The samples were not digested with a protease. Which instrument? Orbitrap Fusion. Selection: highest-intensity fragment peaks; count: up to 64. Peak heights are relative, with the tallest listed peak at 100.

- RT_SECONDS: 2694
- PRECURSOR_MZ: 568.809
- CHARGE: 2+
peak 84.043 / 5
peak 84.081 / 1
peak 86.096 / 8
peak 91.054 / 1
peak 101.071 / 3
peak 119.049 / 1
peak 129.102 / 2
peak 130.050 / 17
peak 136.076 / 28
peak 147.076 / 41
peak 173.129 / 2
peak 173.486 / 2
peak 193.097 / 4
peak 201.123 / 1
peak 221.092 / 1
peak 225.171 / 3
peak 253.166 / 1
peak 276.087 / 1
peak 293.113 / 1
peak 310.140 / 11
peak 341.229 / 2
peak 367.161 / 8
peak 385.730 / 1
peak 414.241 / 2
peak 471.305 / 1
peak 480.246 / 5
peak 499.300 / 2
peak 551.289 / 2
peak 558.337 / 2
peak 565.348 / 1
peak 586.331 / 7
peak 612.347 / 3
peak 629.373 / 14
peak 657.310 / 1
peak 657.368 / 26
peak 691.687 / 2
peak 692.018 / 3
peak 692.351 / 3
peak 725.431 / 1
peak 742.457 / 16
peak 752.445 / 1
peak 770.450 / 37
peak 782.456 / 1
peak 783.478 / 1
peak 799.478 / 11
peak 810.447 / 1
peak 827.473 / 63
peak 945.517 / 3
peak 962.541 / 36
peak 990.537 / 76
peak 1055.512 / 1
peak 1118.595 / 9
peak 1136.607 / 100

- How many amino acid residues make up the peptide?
  It contains 11 residues.

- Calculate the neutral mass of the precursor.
  The expression (m/z − 1.00728) × 2 evaluates to 1135.603 Da.

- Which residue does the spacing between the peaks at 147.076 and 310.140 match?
  Spacing 163.064 -> tyrosine (Y), residue mass 163.063.

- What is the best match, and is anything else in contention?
  RLASASALGYQ
How sure: 99%

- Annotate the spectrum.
    1136.607 prec+
  990.537 b10+
  827.473 b9+
  147.076 y1+
  770.450 b8+
  962.541 a10+
  136.076 immonium Y
  657.368 b7+
  130.050 y1-NH3+
  742.457 a8+
  629.373 a7+
  310.140 y2+
  799.478 a9+
  86.096 immonium L/I
  367.161 y3+
  586.331 b6+
  84.043 immonium Q-NH3
  480.246 y4+
  193.097 internal GY-CO
  101.071 immonium Q
  414.241 b9++
  558.337 a6+
  499.300 b5+
  341.229 b3+
  810.447 b9-NH3+
  385.730 b8++
  293.113 y2-NH3+
  253.166 b2-NH3+
  752.445 b8-H2O+
  471.305 a5+
  221.092 internal GY

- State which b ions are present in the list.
  b3, b5, b6, b7, b8, b9 and b10.

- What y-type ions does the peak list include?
  y1, y2, y3 and y4.

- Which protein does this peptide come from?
  Zinc finger protein 703 (ZNF703, Q9H7S9), residues 580 to 590.